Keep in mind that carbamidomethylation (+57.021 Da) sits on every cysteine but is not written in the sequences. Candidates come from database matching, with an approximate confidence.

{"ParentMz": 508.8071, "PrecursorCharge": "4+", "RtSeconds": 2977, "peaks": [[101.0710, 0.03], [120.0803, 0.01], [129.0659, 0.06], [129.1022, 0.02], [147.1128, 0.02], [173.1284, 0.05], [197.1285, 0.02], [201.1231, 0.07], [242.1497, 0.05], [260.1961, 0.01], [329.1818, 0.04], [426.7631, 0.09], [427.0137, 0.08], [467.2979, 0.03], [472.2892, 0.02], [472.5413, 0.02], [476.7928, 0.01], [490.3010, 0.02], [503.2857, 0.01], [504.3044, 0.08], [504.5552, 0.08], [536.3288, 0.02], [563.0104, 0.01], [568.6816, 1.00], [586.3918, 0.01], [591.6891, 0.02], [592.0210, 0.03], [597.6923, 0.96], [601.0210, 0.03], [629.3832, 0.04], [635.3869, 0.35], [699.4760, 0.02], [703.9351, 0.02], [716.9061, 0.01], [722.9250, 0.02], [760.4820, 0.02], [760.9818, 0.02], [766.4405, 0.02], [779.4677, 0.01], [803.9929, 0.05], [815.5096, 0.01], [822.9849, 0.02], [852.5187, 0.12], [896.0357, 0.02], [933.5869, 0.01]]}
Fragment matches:
101.07 a2
120.08 F immonium
129.07 b2
129.10 y1-H2O
147.11 y1
173.13 internal-LS-CO
201.12 internal-LS
242.15 b3
260.20 y2
329.18 b4
467.30 y8^2
476.79 y17^4
504.30 prec-H2O^4
504.56 prec-NH3^4
536.33 y14^3
568.68 y15^3
586.39 y5
597.69 y16^3
635.39 y17^3
699.48 y6
703.94 y12^2
760.48 y13^2
760.98 y13^2+i
803.99 y14^2
852.52 y15^2
896.04 y16^2
933.59 y8
Matches:
- GALSPSLGRLFPHLQVVIK - 0.99
Explained intensity: 87% | Bond coverage: 11 of 18 | Residues the ladder does not order: G1-A2, G8-F11, P12-H13, Q15-V17

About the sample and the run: Recorded for this sample: run type: standard. Fragmentation method: HCD. Origin: chemical peptide synthesis.